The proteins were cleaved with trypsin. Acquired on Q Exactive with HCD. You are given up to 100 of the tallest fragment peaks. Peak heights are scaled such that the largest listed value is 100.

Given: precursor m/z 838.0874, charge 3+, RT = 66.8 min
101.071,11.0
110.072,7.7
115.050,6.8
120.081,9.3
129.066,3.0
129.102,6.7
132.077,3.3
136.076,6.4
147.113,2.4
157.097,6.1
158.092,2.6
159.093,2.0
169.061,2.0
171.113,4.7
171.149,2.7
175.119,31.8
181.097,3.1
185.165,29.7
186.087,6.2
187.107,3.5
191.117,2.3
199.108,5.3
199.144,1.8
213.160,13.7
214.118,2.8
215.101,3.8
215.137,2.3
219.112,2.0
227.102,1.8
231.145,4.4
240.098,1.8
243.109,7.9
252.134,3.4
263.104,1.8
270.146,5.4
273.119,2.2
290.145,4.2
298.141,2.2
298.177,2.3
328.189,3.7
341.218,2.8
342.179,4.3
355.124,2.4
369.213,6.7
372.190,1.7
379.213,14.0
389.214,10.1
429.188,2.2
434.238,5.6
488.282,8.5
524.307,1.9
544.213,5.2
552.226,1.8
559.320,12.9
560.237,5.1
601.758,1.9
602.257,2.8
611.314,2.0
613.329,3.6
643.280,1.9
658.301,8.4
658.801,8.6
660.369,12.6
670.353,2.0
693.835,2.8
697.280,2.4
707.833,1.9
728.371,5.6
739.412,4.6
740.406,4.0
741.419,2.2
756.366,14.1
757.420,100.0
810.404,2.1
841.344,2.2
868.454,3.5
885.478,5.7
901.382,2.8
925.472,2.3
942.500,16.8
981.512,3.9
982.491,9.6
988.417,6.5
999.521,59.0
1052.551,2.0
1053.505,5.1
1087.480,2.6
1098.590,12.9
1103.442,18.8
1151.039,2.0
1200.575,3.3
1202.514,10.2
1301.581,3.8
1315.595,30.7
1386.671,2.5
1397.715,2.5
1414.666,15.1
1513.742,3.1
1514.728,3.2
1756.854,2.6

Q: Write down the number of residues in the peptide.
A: Residue count: 24.

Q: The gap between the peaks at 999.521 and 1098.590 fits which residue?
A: Spacing 99.069 -> valine (V), residue mass 99.068.

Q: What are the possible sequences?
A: LVDSGFHPEAFDVVGGQPTAVVDR (confidence 99%)

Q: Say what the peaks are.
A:
| m/z | ion |
|---|---|
| 101.071 | imm. Q |
| 110.072 | imm. H |
| 115.050 | int GG |
| 120.081 | imm. F |
| 129.102 | int VG-CO |
| 157.097 | int VG |
| 158.092 | y1-NH3 |
| 171.113 | int AV |
| 171.149 | int VV-CO |
| 175.119 | y1 |
| 181.097 | int PT-H2O |
| 185.165 | a2 |
| 186.087 | int GQ |
| 187.107 | int VD-CO |
| 191.117 | int AF-CO |
| 199.108 | int PT |
| 199.144 | int VV |
| 213.160 | b2 |
| 214.118 | int VGG |
| 215.101 | int VD |
| 219.112 | int AF |
| 227.102 | int PE |
| 243.109 | int GGQ |
| 252.134 | int PTA-H2O |
| 263.104 | int FD |
| 270.146 | int PTA |
| 273.119 | y2-NH3 |
| 290.145 | y2 |
| 298.141 | int PEA |
| 328.189 | b3 |
| 342.179 | int VGGQ |
| 369.213 | int PTAV |
| 372.190 | y3-NH3 |
| 379.213 | y7^2+ |
| 389.214 | y3 |
| 429.188 | int SGFH |
| 434.238 | y8-H2O^2+ |
| 488.282 | y4 |
| 559.320 | y5 |
| 560.237 | int PEAFD |
| 658.301 | b12^2+ |
| 658.801 | b12^2+ isotope |
| 660.369 | y6 |
| 707.833 | b13^2+ |
| 728.371 | a7 |
| 739.412 | y7-H2O |
| 756.366 | b7 |
| 757.420 | y7 |
| 868.454 | y8-NH3 |
| 885.478 | y8 |
| 925.472 | y9-NH3 |
| 942.500 | y9 |
| 981.512 | y10-H2O |
| 982.491 | y10-NH3 |
| 999.521 | y10 |
| 1053.505 | b10 |
| 1098.590 | y11 |
| 1200.575 | b11 |
| 1315.595 | b12 |
| 1386.671 | a13 |
| 1414.666 | b13 |
| 1513.742 | b14 |

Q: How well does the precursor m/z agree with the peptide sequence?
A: Calculated m/z 838.0871 implies an error of +0.4 ppm.